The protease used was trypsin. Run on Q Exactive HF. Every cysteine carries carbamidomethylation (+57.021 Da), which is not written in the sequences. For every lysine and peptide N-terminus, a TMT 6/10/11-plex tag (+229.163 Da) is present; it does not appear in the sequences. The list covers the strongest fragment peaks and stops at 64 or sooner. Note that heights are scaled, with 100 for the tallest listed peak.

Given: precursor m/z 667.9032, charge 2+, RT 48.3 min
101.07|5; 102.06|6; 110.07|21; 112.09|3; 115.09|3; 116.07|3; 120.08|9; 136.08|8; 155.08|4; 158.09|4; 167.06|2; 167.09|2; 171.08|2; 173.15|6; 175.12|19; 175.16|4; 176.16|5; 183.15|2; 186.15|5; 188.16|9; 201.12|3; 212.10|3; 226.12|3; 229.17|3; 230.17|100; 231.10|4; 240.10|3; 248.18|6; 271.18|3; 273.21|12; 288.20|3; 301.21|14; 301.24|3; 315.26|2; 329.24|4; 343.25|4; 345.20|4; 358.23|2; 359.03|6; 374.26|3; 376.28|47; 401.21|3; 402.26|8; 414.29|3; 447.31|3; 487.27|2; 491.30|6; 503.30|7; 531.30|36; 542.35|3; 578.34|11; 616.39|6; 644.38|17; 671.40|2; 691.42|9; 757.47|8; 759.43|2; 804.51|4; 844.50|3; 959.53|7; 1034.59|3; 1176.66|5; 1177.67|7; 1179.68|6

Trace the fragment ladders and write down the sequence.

The precursor's neutral mass is 1333.792 Da, given m/z 667.9032 and charge 2+.

Series: y; read from: C-terminus; start: water plus a proton (19.018):
y1 376.28: +357.26 = K(+229.16)
y2 491.30: +115.02 = D
y3 578.34: +87.04 = S
y4 691.42: +113.08 = L/I
y5 804.51: +113.09 = L/I
y7 1034.59: +230.08 = a gap that could be E + T
Last y ion to whole peptide (MH+): 300.21 = A with the terminal +229.16

The b series goes from the N-terminus, and its starting value is a proton (1.007):
b1 301.21: +300.20 = A with the terminal +229.16
b2 402.26: +101.05 = T
b3 531.30: +129.04 = E
b4 644.38: +113.08 = L/I
b5 757.47: +113.09 = L/I
b6 844.50: +87.03 = S
b7 959.53: +115.03 = D
Going from the last b ion to the whole peptide (MH+ minus water): 357.26 = K(+229.16)

With a calculated mass of 1333.786 Da, ATEILSDK is the matched peptide. The ladders do not distinguish L from I.

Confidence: almost certain
Annotated peaks: imm. E (102.06), intact tag (230.17), a1 (273.21), b1 (301.21), a2 (374.26), y1 (376.28), b2 (402.26), y2 (491.30), a3 (503.30), b3 (531.30), y3 (578.34), a4 (616.39), b4 (644.38), y4 (691.42), b5 (757.47), y5 (804.51), b6 (844.50), b7 (959.53), y7 (1034.59)